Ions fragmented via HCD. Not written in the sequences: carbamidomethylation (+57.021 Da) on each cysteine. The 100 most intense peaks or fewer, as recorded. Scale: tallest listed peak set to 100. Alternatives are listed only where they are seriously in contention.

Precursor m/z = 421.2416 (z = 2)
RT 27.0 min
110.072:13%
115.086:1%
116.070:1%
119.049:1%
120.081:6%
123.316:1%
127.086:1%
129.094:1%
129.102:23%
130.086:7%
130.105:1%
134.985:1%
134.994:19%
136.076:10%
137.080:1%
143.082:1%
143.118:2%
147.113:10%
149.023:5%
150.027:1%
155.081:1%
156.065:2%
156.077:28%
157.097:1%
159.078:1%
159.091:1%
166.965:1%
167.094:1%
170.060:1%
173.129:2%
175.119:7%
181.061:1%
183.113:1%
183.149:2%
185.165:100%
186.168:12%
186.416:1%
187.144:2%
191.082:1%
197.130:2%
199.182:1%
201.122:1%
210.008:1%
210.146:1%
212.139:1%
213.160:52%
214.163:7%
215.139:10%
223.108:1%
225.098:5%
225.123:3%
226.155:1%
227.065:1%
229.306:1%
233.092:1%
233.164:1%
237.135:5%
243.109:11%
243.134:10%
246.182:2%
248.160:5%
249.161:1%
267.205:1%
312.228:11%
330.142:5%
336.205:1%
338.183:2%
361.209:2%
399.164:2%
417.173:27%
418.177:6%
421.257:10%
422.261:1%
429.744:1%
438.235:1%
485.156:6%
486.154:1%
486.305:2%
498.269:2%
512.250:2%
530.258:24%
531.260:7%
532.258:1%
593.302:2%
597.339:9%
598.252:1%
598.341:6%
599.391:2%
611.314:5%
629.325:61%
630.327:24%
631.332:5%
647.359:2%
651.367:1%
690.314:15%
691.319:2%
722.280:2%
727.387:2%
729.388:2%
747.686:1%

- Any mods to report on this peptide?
  No.

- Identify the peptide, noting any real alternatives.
  - VIVLSSSH [0.99]

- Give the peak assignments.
  immonium H: 110.07
y1: 156.08
internal-LS-CO: 173.13
internal-LS-H2O: 183.11
a2: 185.17
a2 iso1: 186.17
internal-LS: 201.12
b2: 213.16
b2 iso1: 214.16
y2-H2O: 225.10
y2: 243.11
b3: 312.23
y3: 330.14
y4-H2O: 399.16
y4: 417.17
y4 iso1: 418.18
y5-H2O: 512.25
y5: 530.26
y5 iso1: 531.26
y6-H2O: 611.31
y6: 629.33
y6 iso1: 630.33
y6 iso2: 631.33